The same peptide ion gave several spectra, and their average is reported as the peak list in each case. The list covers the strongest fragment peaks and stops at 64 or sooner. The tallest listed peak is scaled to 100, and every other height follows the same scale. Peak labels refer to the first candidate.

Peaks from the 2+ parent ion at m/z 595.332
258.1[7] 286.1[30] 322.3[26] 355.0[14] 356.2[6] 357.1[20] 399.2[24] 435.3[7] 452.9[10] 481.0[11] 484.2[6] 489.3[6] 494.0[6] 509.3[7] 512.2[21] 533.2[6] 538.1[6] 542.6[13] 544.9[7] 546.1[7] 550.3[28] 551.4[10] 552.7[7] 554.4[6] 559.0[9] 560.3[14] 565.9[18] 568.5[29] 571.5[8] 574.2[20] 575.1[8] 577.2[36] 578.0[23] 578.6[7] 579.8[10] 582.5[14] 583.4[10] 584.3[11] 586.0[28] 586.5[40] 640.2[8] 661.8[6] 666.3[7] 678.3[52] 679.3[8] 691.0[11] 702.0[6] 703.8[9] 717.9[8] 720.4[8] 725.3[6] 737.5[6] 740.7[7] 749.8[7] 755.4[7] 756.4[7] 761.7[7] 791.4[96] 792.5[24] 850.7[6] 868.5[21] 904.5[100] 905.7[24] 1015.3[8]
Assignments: 258.1 is a3, 286.1 is b3, 322.3 is y2, 399.2 is b4, 435.3 is y3, 452.9 is y7(2+), 509.3 is y8(2+), 512.2 is b5, 533.2 is y4-NH3, 550.3 is y4, 551.4 is y4+i, 586.5 is p-H2O(2+), 640.2 is b6, 678.3 is y5, 679.3 is y5+i, 737.5 is b7-H2O, 755.4 is b7, 791.4 is y6, 792.5 is y6+i, 868.5 is b8, 904.5 is y7
Rank 1: DGIILQDLFR
Probability: 99%
Other candidates: none in contention
Modified residues: none
Monoisotopic mass: 1188.6503 Da
Cleavages seen: 7 of 9
Source protein: Protein transport protein sec1 (sec1, O94590)
Residues: 418-427
Order not shown by the fragments: D1-G2, F9-R10

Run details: The biological source of the sample is Schizosaccharomyces pombe. Fragmentation by CID. Low-resolution MS/MS; allow 0.5 m/z on fragment masses.